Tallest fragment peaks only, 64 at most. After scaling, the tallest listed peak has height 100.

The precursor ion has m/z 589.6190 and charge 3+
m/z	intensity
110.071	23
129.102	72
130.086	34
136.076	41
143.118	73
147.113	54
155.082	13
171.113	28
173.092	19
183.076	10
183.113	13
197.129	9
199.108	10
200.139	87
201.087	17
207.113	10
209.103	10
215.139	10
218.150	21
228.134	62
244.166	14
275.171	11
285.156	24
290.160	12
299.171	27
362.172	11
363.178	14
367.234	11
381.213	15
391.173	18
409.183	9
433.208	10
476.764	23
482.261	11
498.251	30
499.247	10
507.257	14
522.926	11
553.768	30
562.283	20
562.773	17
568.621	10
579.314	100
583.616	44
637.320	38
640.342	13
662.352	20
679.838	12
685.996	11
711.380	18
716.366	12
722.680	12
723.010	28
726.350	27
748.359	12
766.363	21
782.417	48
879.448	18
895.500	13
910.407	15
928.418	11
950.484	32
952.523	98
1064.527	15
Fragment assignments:
- 147.113: y1
- 218.150: y2
- 381.213: y3
- 482.261: y4
- 579.314: y5
- 290.160: y5²⁺
- 726.350: y6
- 679.838: y11²⁺
- 748.359: y12²⁺
- 499.247: y12³⁺
- 522.926: y13³⁺
- 201.087: b2
- 409.183: b4
- 928.418: b8
- 129.102: y1-H2O
- 130.086: y1-NH3
- 200.139: y2-H2O
- 562.283: y5-NH3
- 662.352: y6-CH4SO
- 716.366: y12-CH4SO²⁺
- 183.076: b2-H2O
- 391.173: b4-H2O
- 910.407: b8-H2O
- 173.092: a2
- 583.616: precursor-H2O³⁺
- 362.172: internal-PTY
- 433.208: internal-PTYA
- 110.071: H immonium
- 136.076: Y immonium
Hits:
1. EAAHFKDEIM(+15.99)PTYAK - secure, 99%
Precursor error: +0.4 ppm
Share of listed intensity explained: 48%
Cleavages seen: 10 of 14
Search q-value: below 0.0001
Protein's organism: Sulfurospirillum multivorans
Residues the ladder does not order: E1-A2, F5-E8
Another precursor seems to contribute: NIGIAAHIDAGK/2 at m/z 590.33, with b2 228.134, y3 275.171, b3 285.156, y6 640.342, y7 711.380, y8 782.417, y9 895.500, y10 952.523

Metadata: The study's record names Sulfurospirillum multivorans and Sulfurospirillum cavolei NBRC 109482. The sample: material: cells; extract: crude extract, short SDS gel cleanup. Protease for the digest: trypsin. Precursors were fragmented using HCD; instrument: Orbitrap Fusion.